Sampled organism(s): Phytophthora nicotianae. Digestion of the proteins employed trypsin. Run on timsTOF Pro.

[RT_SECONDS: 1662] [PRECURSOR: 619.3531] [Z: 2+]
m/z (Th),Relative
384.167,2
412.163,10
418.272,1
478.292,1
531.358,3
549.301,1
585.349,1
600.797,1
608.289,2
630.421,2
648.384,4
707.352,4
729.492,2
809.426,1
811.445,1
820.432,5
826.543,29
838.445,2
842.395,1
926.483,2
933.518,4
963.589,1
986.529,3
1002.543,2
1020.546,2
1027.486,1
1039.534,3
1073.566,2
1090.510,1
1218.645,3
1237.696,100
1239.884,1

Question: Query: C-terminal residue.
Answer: It is lysine (K).

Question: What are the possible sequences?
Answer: [-17.0265]-QYHPVVILSAK, probability 99%

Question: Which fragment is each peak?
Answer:
m/z 418.272: y4
m/z 531.358: y5
m/z 630.421: y6
m/z 729.492: y7
m/z 826.543: y8
m/z 963.589: y9
m/z 412.163: b3
m/z 608.289: b5
m/z 707.352: b6
m/z 820.432: b7
m/z 933.518: b8
m/z 1020.546: b9
m/z 1002.543: b9-18
m/z 1073.566: b10-18
m/z 384.167: a3
m/z 1237.696: p

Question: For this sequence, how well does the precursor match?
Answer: By calculation the m/z is 619.3506, which means an error of +4.0 ppm.

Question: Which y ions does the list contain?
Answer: y4, y5, y6, y7, y8 and y9.